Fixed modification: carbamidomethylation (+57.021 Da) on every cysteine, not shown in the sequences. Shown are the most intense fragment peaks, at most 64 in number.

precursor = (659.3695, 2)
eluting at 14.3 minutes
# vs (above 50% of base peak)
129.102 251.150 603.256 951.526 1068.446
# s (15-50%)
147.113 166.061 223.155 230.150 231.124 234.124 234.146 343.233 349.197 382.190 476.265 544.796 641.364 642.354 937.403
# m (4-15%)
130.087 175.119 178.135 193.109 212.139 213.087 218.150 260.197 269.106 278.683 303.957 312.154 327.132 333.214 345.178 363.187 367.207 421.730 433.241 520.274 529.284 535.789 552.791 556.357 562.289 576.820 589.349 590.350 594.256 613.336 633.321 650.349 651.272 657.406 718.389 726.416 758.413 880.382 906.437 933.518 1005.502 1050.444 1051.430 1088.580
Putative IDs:
1) TKHPQLHIESK	near certain
Modifications: none
Formula: C58H96N18O17
Bond coverage: 8 of 10
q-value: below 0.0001
Annotated peaks:
129.102  y1-H2O
130.087  y1-NH3
147.113  y1
212.139  b2-H2O
230.150  b2
234.146  y2
345.178  y3-H2O
349.197  b3-H2O
363.187  y3
367.207  b3
421.730  b7^2
476.265  y4
535.789  y9-H2O^2
544.796  y9^2
589.349  int PQLHI
613.336  y5
718.389  int PQLHIE
726.416  y6
933.518  y8-H2O
951.526  y8
1088.580  y9
Further peaks fit a co-eluting peptide: IHMGSCAENTAK (2+), giving y2 218.150, b2 251.150, b3 382.190, y4 433.241, y6 633.321, y8 880.382, y9 937.403, y10 1068.446

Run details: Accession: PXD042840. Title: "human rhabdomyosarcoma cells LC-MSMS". Sample origin: Homo sapiens. Sample conditions: run type: blank. Peptides were generated by digestion with trypsin. MS/MS on Q Exactive HF, fragmentation by HCD.